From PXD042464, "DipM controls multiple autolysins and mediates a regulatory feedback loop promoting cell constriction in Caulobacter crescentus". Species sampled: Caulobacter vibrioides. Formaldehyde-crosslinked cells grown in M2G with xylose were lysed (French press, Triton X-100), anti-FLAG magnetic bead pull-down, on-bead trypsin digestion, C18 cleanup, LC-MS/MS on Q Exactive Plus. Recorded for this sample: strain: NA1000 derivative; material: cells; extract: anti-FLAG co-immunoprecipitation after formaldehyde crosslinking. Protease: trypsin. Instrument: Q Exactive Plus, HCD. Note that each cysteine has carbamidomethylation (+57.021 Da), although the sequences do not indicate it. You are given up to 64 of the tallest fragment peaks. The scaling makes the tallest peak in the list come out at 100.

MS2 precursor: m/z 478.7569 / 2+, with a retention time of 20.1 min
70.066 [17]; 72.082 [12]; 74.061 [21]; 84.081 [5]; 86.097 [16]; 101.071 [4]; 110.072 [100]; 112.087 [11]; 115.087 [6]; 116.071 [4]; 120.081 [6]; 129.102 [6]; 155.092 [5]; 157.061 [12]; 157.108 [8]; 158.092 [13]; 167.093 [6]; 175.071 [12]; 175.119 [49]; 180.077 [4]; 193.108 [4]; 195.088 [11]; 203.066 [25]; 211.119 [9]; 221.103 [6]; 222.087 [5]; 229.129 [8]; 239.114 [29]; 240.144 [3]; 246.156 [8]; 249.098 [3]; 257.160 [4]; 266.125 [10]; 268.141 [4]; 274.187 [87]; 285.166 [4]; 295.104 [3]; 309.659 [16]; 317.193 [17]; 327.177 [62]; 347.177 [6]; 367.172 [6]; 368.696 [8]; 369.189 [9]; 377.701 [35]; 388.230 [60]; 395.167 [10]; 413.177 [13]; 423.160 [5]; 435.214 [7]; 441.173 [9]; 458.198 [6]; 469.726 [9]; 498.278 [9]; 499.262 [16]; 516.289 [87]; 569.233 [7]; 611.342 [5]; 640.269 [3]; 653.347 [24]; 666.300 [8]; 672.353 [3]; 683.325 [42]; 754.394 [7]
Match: RQPWDVR
Match probability: 80%
Measured neutral mass: 955.499 Da
Interpreted peaks: 274.187 (y(2)), 175.119 (y(1)), 683.325 (b(5)), 70.066 (imm P), 158.092 (y(1)-NH3), 72.082 (imm V), 112.087 (imm R-NH3), 157.108 (y(1)-H2O), 666.300 (b(5)-NH3), 257.160 (y(2)-NH3), 268.141 (b(2)-NH3), 101.071 (imm Q), 285.166 (b(2))